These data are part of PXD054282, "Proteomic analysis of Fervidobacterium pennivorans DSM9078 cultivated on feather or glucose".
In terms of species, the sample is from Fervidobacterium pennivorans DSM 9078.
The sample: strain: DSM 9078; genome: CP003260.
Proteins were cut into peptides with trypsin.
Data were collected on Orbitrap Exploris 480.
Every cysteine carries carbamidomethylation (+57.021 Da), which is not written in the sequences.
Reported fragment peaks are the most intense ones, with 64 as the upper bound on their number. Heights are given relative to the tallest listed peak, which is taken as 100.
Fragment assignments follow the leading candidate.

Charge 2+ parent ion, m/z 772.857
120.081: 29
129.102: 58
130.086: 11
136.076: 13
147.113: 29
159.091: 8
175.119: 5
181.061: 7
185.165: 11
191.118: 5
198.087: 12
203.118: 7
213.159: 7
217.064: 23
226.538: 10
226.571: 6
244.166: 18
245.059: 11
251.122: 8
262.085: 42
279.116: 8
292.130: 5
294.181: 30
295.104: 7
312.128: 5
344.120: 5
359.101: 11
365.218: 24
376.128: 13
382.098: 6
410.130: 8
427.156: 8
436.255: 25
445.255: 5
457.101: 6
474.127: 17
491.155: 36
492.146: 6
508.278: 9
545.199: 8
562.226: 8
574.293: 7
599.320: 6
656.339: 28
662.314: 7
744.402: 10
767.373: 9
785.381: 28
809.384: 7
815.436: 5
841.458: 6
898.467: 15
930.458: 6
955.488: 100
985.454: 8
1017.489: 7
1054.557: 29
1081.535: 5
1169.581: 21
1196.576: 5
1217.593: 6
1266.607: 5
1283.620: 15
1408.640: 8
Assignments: 955.49 -> y9; 129.10 -> y1-H2O; 262.09 -> b2; 491.16 -> b4; 294.18 -> y2; 120.08 -> F immonium; 147.11 -> y1; 1054.56 -> y10; 656.34 -> y6; 785.38 -> y7; 436.26 -> y4; 365.22 -> y3; 1169.58 -> y11; 474.13 -> b4-NH3; 1283.62 -> y12; 898.47 -> y8; 376.13 -> b3; 136.08 -> Y immonium; 198.09 -> b2-CH4SO; 130.09 -> y1-NH3; 245.06 -> b2-NH3; 359.10 -> b3-NH3; 767.37 -> y7-H2O; 427.16 -> b4-CH4SO; 599.32 -> y5; 292.13 -> internal GYA; 344.12 -> internal NND; 312.13 -> b3-CH4SO; 1266.61 -> y12-NH3
Peptide call: M[Oxidation]NNDVGLEGYAAFK (prob. 0.99)
Formula: C67H101N17O23S
Theoretical neutral mass: 1543.6977 Da
Explained intensity: 70%
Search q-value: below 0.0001
Source protein: Amino acid/amide ABC transporter substrate-binding protein, HAAT family (Ferpe_0633, H9UB69)
Residues: 172-185
Taxon: Fervidobacterium pennivorans
Cleavage: one end was not made by the enzyme
Order taken from the database: M1-N2